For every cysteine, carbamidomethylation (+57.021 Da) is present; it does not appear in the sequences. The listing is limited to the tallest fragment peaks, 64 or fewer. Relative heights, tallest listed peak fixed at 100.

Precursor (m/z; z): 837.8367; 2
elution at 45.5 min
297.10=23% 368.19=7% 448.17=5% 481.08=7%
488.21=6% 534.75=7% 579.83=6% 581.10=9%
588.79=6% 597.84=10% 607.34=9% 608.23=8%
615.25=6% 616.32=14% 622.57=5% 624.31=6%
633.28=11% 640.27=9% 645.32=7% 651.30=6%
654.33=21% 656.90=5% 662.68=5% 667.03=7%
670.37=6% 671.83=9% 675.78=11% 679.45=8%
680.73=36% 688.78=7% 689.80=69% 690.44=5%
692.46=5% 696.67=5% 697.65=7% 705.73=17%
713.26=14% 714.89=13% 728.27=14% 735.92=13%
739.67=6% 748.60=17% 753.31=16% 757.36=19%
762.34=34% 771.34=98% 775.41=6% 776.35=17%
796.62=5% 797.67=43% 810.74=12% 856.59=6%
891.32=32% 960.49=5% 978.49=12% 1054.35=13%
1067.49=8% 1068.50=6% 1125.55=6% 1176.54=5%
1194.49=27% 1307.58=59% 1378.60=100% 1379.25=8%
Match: YFHCPADSSELAYD - 0.99
Mods: only the fixed ones
Elemental formula: C74H99N17O26S
Error: -4.7 ppm
Matched intensity: 52%
Cleavages seen: 9 of 13
Precursor neutral mass: 1673.659 Da
Cleavage: one end was not made by the enzyme
Peak assignments:
297.10=23%(y2) 368.19=7%(y3) 448.17=5%(b3) 481.08=7%(?)
488.21=6%(?) 534.75=7%(?) 579.83=6%(?) 581.10=9%(?)
588.79=6%(?) 597.84=10%(b10²⁺) 607.34=9%(?) 608.23=8%(b4)
615.25=6%(?) 616.32=14%(?) 622.57=5%(?) 624.31=6%(?)
633.28=11%(?) 640.27=9%(?) 645.32=7%(?) 651.30=6%(?)
654.33=21%(b11²⁺) 656.90=5%(?) 662.68=5%(?) 667.03=7%(?)
670.37=6%(?) 671.83=9%(?) 675.78=11%(?) 679.45=8%(y6-H2O)
680.73=36%(?) 688.78=7%(?) 689.80=69%(b12²⁺) 690.44=5%(?)
692.46=5%(?) 696.67=5%(?) 697.65=7%(?) 705.73=17%(?)
713.26=14%(?) 714.89=13%(?) 728.27=14%(?) 735.92=13%(?)
739.67=6%(?) 748.60=17%(?) 753.31=16%(?) 757.36=19%(?)
762.34=34%(?) 771.34=98%(b13²⁺) 775.41=6%(?) 776.35=17%(b6)
796.62=5%(?) 797.67=43%(?) 810.74=12%(?) 856.59=6%(?)
891.32=32%(b7) 960.49=5%(b8-H2O) 978.49=12%(b8) 1054.35=13%(?)
1067.49=8%(y10) 1068.50=6%(y10+i) 1125.55=6%(?) 1176.54=5%(b10-H2O)
1194.49=27%(b10) 1307.58=59%(b11) 1378.60=100%(b12) 1379.25=8%(?)

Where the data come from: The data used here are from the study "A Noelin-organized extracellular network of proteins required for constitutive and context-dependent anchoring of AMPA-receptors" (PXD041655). Species in the dataset: Mus musculus and Rattus norvegicus. Sample details: method: Orbitrap Elite, nanoLC-MS/MS, CID top-10, positive; genotype: wild type; treatment: affinity purification with anti-GluA1-4 antibody mix. Proteins were proteolysed with trypsin. Fragmentation was carried out by CID. The fragment scans are low resolution (about ±0.5 m/z).